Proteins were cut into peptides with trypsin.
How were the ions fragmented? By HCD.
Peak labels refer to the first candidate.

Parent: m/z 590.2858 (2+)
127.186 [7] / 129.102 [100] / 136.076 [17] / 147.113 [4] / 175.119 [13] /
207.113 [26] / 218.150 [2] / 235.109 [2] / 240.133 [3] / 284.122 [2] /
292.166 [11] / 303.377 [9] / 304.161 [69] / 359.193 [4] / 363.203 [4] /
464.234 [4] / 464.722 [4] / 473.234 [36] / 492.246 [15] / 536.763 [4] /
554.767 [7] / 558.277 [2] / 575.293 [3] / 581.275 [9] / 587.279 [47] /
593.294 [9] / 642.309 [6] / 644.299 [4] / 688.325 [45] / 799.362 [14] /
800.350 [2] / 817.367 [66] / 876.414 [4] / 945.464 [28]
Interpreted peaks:
304.161 y2
817.367 y7
587.279 y5
688.325 y6
473.234 y8(2+)
945.464 y8
207.113 a2
136.076 immonium Y
492.246 b4
799.362 y7-18
175.119 y1
292.166 internal YK
581.275 p-18(2+)
593.294 b5
554.767 y9(2+)
464.722 y8-17(2+)
876.414 b8
363.203 b3
464.234 y8-18(2+)
359.193 internal KET
235.109 b2
800.350 y7-17
284.122 internal PAD
Proposed peptide: AYKETPADER [99%]
Formula: C50H78N14O19 | Precursor error: +0.2 ppm | Explained intensity: 75% | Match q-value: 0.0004 | Neutral mass: 1178.557 Da